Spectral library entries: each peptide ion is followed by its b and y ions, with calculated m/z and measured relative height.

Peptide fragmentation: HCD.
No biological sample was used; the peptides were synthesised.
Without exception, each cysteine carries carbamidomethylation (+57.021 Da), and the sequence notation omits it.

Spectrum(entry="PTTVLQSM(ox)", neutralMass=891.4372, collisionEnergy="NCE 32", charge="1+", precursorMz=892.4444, moz=[166.053,300.155,381.144,399.224,494.228,512.308], rel_int=[50,17,51,100,27,22], ann=["y1","b3","y3","b4","y4","b5"])

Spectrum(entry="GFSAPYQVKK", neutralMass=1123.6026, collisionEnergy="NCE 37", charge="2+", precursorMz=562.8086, moz=[147.113,205.097,275.208,292.129,374.276,381.729,417.248,460.219,460.764,502.335,534.298,665.398,762.451,833.488,920.520], rel_int=[15,62,23,46,17,40,5,5,1,15,1,22,100,18,41], ann=["y1","b2","y2","b3","y3","y6²⁺","y7²⁺","b5","y8²⁺","y4","y9²⁺","y5","y6","y7","y8"])

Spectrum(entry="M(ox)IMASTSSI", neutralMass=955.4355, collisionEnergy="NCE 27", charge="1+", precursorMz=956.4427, moz=[261.127,306.166,392.167,407.214,463.204,494.246,550.236,565.283,651.284,696.323], rel_int=[53,5,100,8,62,6,24,9,9,12], ann=["b2","y3","b3","y4","b4","y5","b5","y6","b6","y7"])

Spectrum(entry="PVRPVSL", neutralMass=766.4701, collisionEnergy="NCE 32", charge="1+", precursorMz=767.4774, moz=[197.128,219.134,318.202,353.230,415.255,450.282,549.351,571.356,636.383,670.425], rel_int=[20,3,1,100,26,1,6,7,8,3], ann=["b2","y2","y3","b3","y4","b4","b5","y5","b6","y6"])